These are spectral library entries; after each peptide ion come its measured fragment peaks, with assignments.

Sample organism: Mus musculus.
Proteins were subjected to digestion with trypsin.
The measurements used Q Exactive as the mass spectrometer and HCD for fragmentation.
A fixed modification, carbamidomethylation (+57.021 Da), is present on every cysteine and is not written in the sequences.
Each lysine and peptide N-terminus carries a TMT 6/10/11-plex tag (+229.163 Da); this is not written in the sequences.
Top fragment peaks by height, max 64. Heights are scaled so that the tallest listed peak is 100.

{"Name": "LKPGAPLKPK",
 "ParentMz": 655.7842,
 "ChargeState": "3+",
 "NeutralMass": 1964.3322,
 "peak_list": [[110.071, 15], [133.043, 4], [136.075, 3], [155.126, 4], [156.123, 6], [158.129, 3], [159.091, 3], [173.149, 7], [175.119, 10], [175.156, 4], [186.153, 4], [188.159, 5], [229.166, 3], [230.170, 100, "tag ion"], [246.155, 4], [248.180, 8], [313.243, 5], [315.259, 7, "a1"], [336.762, 5], [343.254, 13, "b1"], [350.759, 9, "b2(2+)"], [376.275, 14, "y1"], [415.796, 4, "y3(2+)"], [427.796, 4, "b4(2+)"], [433.295, 3], [449.317, 10], [455.317, 4, "y2-18"], [463.314, 10, "b5(2+)"], [473.328, 53, "y2"], [488.765, 3], [514.810, 18], [520.864, 17, "y5(2+)"], [543.386, 4], [545.395, 3], [546.392, 3], [568.403, 4, "internal-PLK"], [571.350, 4], [628.340, 6], [633.420, 15, "y8(2+)"], [672.515, 7, "a2"], [700.511, 24, "b2"], [733.015, 6], [747.011, 20, "b8(2+)"], [793.511, 11, "internal-PGAPLK"], [812.049, 7, "y9(2+)"], [824.459, 5], [830.583, 4, "y3"], [868.588, 7], [885.602, 3], [897.100, 3], [897.625, 7, "a5"], [904.110, 9], [904.609, 31], [905.612, 34], [925.622, 10, "b5"], [1040.719, 10, "y5"], [1108.706, 4], [1111.712, 3], [1135.760, 3, "b7"], [1152.785, 4], [1265.833, 13, "y8"], [1651.089, 6], [1655.101, 6], [1657.102, 4]]}
Confidence: confident

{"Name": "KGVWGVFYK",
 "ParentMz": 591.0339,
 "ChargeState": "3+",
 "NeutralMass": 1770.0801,
 "peak_list": [[101.071, 8], [110.071, 54], [120.081, 68, "immonium F"], [136.075, 15, "immonium Y"], [159.091, 22, "immonium W"], [169.097, 7], [173.149, 7], [176.159, 7], [183.149, 5], [186.153, 5], [188.159, 9], [213.637, 4], [221.103, 4], [222.156, 4], [230.170, 100, "tag ion"], [248.180, 80], [249.098, 4], [280.220, 5], [294.217, 4, "b1(2+)"], [308.730, 6], [321.199, 10], [322.727, 17, "b2(2+)"], [329.238, 6], [358.264, 46, "y1-18"], [372.262, 20, "b3(2+)"], [376.275, 65, "y1"], [390.200, 6], [451.304, 14], [465.302, 13, "b4(2+)"], [473.327, 5], [487.306, 15], [489.360, 4], [493.812, 37, "b5(2+)"], [503.284, 10], [504.333, 20], [505.317, 7], [529.349, 14], [539.338, 24, "y2"], [543.346, 16, "b6(2+)"], [586.374, 6], [587.428, 4, "b1"], [616.369, 11], [616.880, 10, "b7(2+)"], [641.391, 11], [644.449, 5, "b2"], [657.412, 7], [686.406, 26, "y3"], [715.522, 6, "a3"], [730.427, 6], [743.519, 5, "b3"], [744.426, 29], [785.472, 4, "y4"], [806.983, 4], [807.482, 17], [807.982, 21], [829.511, 5], [842.495, 15, "y5"], [857.510, 15], [986.617, 8, "b5"], [1004.577, 5], [1028.574, 7, "y6"], [1057.688, 4, "a6"], [1085.692, 5, "b6"], [1457.830, 4]]}
Confidence: confident

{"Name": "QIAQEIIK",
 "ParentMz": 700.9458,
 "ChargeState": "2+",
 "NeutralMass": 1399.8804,
 "peak_list": [[110.071, 15], [116.016, 6], [120.081, 5], [133.043, 43], [138.055, 7], [168.065, 7], [173.149, 8], [175.119, 4], [175.156, 4], [176.159, 9], [183.112, 4], [188.159, 8], [204.087, 20], [230.170, 100, "tag ion"], [232.075, 5], [246.126, 22], [247.196, 5], [248.180, 21], [254.149, 4], [274.121, 8], [330.233, 12, "a1"], [344.212, 4], [358.228, 40, "b1"], [376.275, 66, "y1"], [443.317, 7, "a2"], [452.234, 5], [471.312, 16, "b2"], [489.359, 16, "y2"], [505.317, 15], [518.276, 5], [542.349, 12, "b3"], [547.290, 5], [592.349, 21], [602.443, 9, "y3"], [631.359, 12], [634.322, 4], [649.370, 72], [668.874, 5], [670.406, 12, "b4"], [721.354, 14], [728.414, 4], [731.483, 7, "y4"], [762.454, 17], [791.390, 4], [799.449, 24, "b5"], [806.447, 4], [834.438, 22], [859.543, 6, "y5"], [862.427, 7], [903.459, 14], [912.533, 14, "b6"], [922.484, 11], [930.579, 11, "y6"], [966.472, 6], [975.509, 4], [994.469, 25], [1025.619, 6, "b7"], [1037.511, 6], [1043.663, 8, "y7"], [1065.505, 24], [1178.588, 6], [1243.763, 9], [1246.767, 7], [1247.615, 5]]}
Confidence: confident

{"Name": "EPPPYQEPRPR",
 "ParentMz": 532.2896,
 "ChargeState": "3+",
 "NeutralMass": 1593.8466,
 "peak_list": [[101.071, 29, "immonium Q"], [102.055, 13, "immonium E"], [110.071, 48], [112.087, 21, "immonium R-17"], [115.087, 12], [120.081, 14], [133.043, 32], [136.075, 11, "immonium Y"], [136.633, 11], [157.108, 11, "y1-18"], [165.343, 10], [165.350, 10], [175.119, 56, "y1"], [195.112, 12, "internal-PP"], [203.597, 10], [204.087, 10], [204.162, 11], [230.170, 90, "tag ion"], [248.180, 60], [255.145, 11, "y2-17"], [258.327, 13], [258.341, 11], [258.432, 10], [262.085, 11], [263.166, 92, "y4(2+)"], [272.172, 25, "y2"], [277.162, 51], [331.217, 34, "a1"], [336.412, 10], [336.564, 12], [336.719, 10], [337.008, 11], [337.319, 10], [337.475, 13], [359.212, 100, "b1"], [369.224, 11], [376.275, 28], [402.161, 11], [419.188, 35], [456.264, 100, "b2"], [458.232, 12], [458.476, 11], [459.184, 12], [459.434, 15], [473.328, 51], [492.250, 11], [508.298, 32, "y4-17"], [515.245, 16], [521.774, 27, "y8(2+)"], [525.324, 36, "y4"], [561.788, 12, "y9-17(2+)"], [567.838, 11], [570.300, 47, "y9(2+)"], [618.827, 30, "y10(2+)"], [660.964, 15], [661.395, 13], [662.619, 11], [689.355, 16], [765.398, 15, "y6-17"], [813.431, 11, "b5"], [1030.509, 18], [1031.318, 17], [1033.712, 18], [1042.543, 24, "y8"]]}
Confidence: confident

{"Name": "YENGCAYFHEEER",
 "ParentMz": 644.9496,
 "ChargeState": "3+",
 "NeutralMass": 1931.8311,
 "peak_list": [[102.055, 5, "immonium E"], [110.071, 69, "immonium H"], [112.087, 8, "immonium R-17"], [115.087, 5], [116.017, 10], [116.071, 8], [120.081, 45, "immonium F"], [133.043, 30, "immonium C(cam)"], [136.075, 100, "immonium Y"], [158.092, 13, "y1-17"], [172.071, 7, "internal-NG"], [175.119, 85, "y1"], [207.113, 5], [230.170, 60, "tag ion"], [248.180, 7], [257.138, 7, "internal-FH-28"], [267.108, 15, "internal-HE"], [283.103, 6], [285.134, 15, "internal-FH"], [304.161, 31, "y2"], [315.259, 13], [343.254, 32], [346.681, 9], [350.156, 34, "y5(2+)"], [364.166, 5], [365.238, 6, "a1"], [372.678, 6], [373.170, 9], [376.275, 6], [381.684, 8], [393.233, 25, "b1"], [414.176, 7, "internal-FHE"], [423.689, 5, "y6(2+)"], [433.203, 15, "y3"], [456.338, 11], [522.275, 27, "b2"], [544.236, 7, "y4-18"], [562.245, 35, "y4"], [614.352, 8], [615.354, 8], [636.317, 16, "b3"], [674.321, 8], [675.325, 11, "b4-18"], [682.277, 6, "y5-17"], [693.339, 33, "b4"], [699.304, 45, "y5"], [744.344, 8], [762.360, 23], [825.374, 19, "a5"], [832.334, 7], [833.336, 11], [846.372, 38, "y6"], [853.370, 35, "b5"], [857.457, 6], [896.411, 14, "a6"], [924.406, 34, "b6"], [946.422, 6], [1009.435, 18, "y7"], [1059.475, 9, "a7"], [1080.471, 11, "y8"], [1087.470, 13, "b7"], [1114.554, 7], [1130.538, 6], [1131.543, 11]]}
Confidence: confident

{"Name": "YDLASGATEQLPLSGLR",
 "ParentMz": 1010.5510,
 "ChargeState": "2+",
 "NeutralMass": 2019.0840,
 "peak_list": [[110.071, 13], [120.081, 9], [136.076, 13, "immonium Y"], [138.055, 67], [144.065, 11], [164.962, 7], [165.375, 8], [168.065, 18], [175.119, 34, "y1"], [176.159, 8], [183.149, 8, "internal-LP-28"], [186.076, 14], [188.159, 10], [203.630, 8], [204.087, 34], [204.196, 8], [211.144, 8, "internal-LP"], [230.170, 100, "tag ion"], [248.180, 30], [257.677, 7], [258.385, 9], [274.091, 8], [336.628, 8], [337.542, 9], [365.238, 12, "a1"], [376.275, 21], [393.232, 17, "b1"], [458.091, 9], [508.260, 85, "b2"], [621.343, 21, "b3"], [625.365, 11, "y6-17"], [631.396, 12], [642.391, 24, "y6"], [659.451, 7], [659.842, 7], [661.092, 8], [661.494, 9], [692.382, 22, "b4"], [779.409, 10, "b5"], [836.432, 12, "b6"], [883.534, 15, "y8"], [907.473, 17, "b7"], [1001.541, 11, "p-18(2+)"], [1030.689, 9], [1033.128, 10], [1033.914, 9], [1113.623, 7, "y10"], [1137.561, 11, "b9"], [1241.684, 15, "y12"], [1265.616, 16, "b10"], [1328.717, 19, "y13"], [1378.700, 8, "b11"], [1399.753, 26, "y14"], [1512.837, 31, "y15"], [1627.863, 11, "y16"], [1790.939, 11], [1831.392, 9], [1835.299, 8], [1837.170, 13], [1839.080, 10], [1844.895, 9], [1861.965, 14], [1862.963, 30], [1865.957, 8]]}
Confidence: confident